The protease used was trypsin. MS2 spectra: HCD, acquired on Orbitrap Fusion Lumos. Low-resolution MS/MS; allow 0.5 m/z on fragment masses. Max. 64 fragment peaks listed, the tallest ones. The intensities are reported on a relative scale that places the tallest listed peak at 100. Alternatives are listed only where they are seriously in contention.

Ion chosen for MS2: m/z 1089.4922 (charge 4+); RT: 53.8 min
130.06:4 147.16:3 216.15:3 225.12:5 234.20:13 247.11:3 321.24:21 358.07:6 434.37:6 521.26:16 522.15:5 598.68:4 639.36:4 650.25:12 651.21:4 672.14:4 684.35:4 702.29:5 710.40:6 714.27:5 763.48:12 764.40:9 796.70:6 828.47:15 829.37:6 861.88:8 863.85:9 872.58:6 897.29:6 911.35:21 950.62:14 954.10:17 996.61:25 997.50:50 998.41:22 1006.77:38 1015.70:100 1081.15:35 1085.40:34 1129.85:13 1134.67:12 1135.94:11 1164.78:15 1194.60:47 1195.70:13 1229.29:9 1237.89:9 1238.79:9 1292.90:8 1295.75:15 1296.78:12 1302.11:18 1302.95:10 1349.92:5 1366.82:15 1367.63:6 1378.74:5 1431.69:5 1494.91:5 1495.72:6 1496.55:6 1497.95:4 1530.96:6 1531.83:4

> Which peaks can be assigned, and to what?
y1-17 at 130.06; y1 at 147.16; y2-18 at 216.15; b2 at 225.12; y2 at 234.20; y3 at 321.24; y4 at 434.37; y5 at 521.26; y5 isotope at 522.15; y6 at 650.25; y6 isotope at 651.21; b12(2+) at 714.27; y7 at 763.48; b7 or b14(2+) at 828.47; b24(3+) at 911.35; b25(3+) at 954.10; b26(3+) at 997.50; b18-18(2+) at 1006.77; b18(2+) at 1015.70; precursor-18(4+) at 1085.40; b20(2+) at 1129.85; b30(3+) at 1135.94; b31(3+) at 1164.78; y11 at 1194.60; y11 isotope at 1195.70; b22(2+) at 1237.89; b23-18(2+) at 1292.90; y12 at 1295.75; y12 isotope at 1296.78; y13 at 1366.82; y13 isotope at 1367.63; y14 at 1495.72; y14 isotope at 1496.55; b27(2+) at 1530.96

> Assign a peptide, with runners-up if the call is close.
1) SHSTYDHVRDQTVESSSLPMESQEEEATENSTLESLSSK | 0.98

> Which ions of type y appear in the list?
y1, y2, y3, y4, y5, y6, y7, y11, y12, y13 and y14.